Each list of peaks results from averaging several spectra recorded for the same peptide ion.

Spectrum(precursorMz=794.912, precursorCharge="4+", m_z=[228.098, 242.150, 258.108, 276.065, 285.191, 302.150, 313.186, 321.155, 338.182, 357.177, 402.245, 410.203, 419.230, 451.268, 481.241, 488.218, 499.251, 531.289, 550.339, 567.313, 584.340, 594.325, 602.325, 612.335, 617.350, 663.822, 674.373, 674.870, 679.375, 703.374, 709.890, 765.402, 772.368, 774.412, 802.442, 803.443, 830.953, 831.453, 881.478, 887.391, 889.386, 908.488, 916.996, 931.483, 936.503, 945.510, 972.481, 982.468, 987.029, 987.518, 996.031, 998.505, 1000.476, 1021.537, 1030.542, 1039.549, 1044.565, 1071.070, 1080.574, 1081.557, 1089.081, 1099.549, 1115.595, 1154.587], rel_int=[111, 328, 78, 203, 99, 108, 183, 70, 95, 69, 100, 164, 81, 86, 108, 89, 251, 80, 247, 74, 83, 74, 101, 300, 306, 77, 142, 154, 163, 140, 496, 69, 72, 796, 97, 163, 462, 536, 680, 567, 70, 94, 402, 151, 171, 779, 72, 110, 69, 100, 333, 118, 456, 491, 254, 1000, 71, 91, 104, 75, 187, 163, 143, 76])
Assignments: 338.182: y2+; 451.268: y3+; 550.339: y4+; 679.375: y5+; 617.350: y10++; 674.373: y11++; 709.890: y12++; 774.412: y13++; 830.953: y14++; 881.478: y15++; 916.996: y16++; 945.510: y17++; 996.031: y18++; 1039.549: y19++; 1089.081: y20++; 242.150: b3+; 313.186: b4+; 499.251: b6+; 612.335: b7+; 772.368: b8+; 887.391: b9+; 1000.476: b10+; 1099.549: b11+; 321.155: y2-NH3+; 765.402: y13-H2O++; 908.488: y16-NH3++; 936.503: y17-H2O++; 987.029: y18-H2O++; 987.518: y18-NH3++; 1030.542: y19-H2O++; 1080.574: y20-NH3++; 410.203: b5-H2O+; 481.241: b6-H2O+; 594.325: b7-H2O+; 982.468: b10-H2O+; 285.191: a4+; 584.340: a7+; 972.481: a10+; 258.108: int ADA; 276.065: int C[+57.0215]D; 357.177: int GLAD; 488.218: int C[+57.0215]DLV; 674.870: y11++ isotope; 831.453: y14++ isotope
Sequence: AGLADAIC[+57.0215]DLVSTGATLEANGLREVEVIYR
Confidence: almost certain, 99%
Formula: C136H226N38O47S
Cleavages seen: 21 of 29
From protein: ATP phosphoribosyltransferase (hisG, P60757)
Protein positions: 161-190
Protein's organism: Escherichia coli

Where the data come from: Source species: Escherichia coli. Peptide fragmentation: HCD.